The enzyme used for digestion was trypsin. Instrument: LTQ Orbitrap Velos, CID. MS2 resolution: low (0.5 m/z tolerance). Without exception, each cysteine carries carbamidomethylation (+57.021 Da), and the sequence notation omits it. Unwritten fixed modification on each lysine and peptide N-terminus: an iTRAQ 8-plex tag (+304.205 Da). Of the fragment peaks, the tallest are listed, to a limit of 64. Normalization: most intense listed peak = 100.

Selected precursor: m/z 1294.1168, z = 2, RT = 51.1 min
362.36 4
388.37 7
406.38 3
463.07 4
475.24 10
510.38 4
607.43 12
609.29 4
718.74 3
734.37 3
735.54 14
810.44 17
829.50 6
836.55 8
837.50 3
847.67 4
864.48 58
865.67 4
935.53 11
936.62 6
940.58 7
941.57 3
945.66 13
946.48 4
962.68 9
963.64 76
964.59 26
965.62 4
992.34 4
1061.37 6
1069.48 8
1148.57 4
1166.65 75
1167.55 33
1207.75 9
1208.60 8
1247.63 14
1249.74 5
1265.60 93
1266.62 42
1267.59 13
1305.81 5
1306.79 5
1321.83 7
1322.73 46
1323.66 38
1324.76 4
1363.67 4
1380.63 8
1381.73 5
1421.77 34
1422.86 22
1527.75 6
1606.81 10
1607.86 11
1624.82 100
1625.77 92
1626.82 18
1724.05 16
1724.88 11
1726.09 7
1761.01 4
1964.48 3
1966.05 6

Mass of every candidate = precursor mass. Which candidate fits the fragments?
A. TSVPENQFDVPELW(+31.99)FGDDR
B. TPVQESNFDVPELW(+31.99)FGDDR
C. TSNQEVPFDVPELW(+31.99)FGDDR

Option: C; peptide: TSNQEVPFDVPELW(+31.99)FGDDR.

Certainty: 90%
Identified fragments: {"y13": 1624.82, "y10": 1265.60, "y13 13C": 1625.77, "b6": 963.64, "y9": 1166.65, "b5": 864.48, "b9": 1322.73, "y10 13C": 1266.62, "b9 13C": 1323.66, "b10": 1421.77, "y9 13C": 1167.55, "b6 13C": 964.59, "b10 13C": 1422.86, "y6-NH3": 810.44, "y14": 1724.05, "y10-H2O": 1247.63, "b4": 735.54, "b6-H2O": 945.66, "b3": 607.43, "y14 13C": 1724.88, "y13-H2O 13C": 1607.86, "a6": 935.53, "y13-H2O": 1606.81, "b2-H2O": 475.24, "b8": 1207.75, "b8 13C": 1208.60, "a5": 836.55, "y11": 1380.63, "y8": 1069.48, "y3-NH3": 388.37, "y7": 940.58, "y12": 1527.75, "b9-NH3": 1305.81, "y11 13C": 1381.73, "b9-NH3 13C": 1306.79, "y5": 609.29, "y9-H2O": 1148.57, "y11-NH3": 1363.67, "b13": 1761.01, "b5 13C": 865.67, "b1": 406.38, "y7 13C": 941.57}